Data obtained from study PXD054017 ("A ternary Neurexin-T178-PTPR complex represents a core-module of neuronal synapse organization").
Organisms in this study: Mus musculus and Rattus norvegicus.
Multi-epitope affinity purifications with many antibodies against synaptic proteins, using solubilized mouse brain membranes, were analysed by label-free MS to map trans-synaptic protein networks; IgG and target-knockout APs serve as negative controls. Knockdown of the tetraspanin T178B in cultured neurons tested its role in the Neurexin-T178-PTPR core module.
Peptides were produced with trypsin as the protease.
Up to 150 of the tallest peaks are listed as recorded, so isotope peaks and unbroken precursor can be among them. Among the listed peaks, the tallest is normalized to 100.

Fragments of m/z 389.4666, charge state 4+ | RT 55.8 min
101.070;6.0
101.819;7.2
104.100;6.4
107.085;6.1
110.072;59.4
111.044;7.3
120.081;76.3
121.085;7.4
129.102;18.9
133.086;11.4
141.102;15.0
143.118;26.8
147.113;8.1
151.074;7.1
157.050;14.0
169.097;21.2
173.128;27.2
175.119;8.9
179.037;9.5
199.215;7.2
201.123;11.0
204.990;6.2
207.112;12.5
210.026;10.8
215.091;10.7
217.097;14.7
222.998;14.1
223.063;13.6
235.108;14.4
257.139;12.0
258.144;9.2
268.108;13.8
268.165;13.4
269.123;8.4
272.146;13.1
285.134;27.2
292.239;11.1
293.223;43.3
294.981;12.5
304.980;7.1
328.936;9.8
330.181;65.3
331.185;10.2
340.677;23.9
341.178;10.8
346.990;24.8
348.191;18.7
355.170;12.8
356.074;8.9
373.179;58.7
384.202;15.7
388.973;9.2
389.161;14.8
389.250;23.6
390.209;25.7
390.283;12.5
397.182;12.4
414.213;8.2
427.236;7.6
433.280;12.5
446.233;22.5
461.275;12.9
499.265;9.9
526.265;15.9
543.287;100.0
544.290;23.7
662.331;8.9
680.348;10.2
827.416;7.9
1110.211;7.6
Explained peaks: y1 at 147.113, y4 at 446.233, y5 at 543.287, y5(2+) at 272.146, y6 at 680.348, y6(2+) at 340.677, y7 at 827.416, y7(2+) at 414.213, y9(2+) at 499.265, b2 at 235.108, b3 at 348.191, b4 at 461.275, y1-H2O at 129.102, y5-NH3 at 526.265, b2-H2O at 217.097, b3-H2O at 330.181, a2 at 207.112, a4 at 433.280, internal PA-CO at 141.102, internal PA at 169.097, internal SI-CO at 173.128, internal SI at 201.123, internal FH-CO at 257.139, internal PAV at 268.165, internal PGN at 269.123, internal FH at 285.134, internal VFH at 384.202, internal PGNQ at 397.182, Imm-Q at 101.070, Imm-H at 110.072, Imm-F at 120.081, Imm-F iso1 at 121.085, b3-H2O iso1 at 331.185, y6(2+) iso1 at 341.178, y5 iso1 at 544.290
Proposed peptide: FSILPAVFHPGNQK (prob. 99%)
Calculated monoisotopic mass: 1553.8354 Da
Precursor error: +1.2 ppm
Precursor neutral mass: 1553.837 Da
Order taken from the database: F1-S2, A6-V7, G11-Q13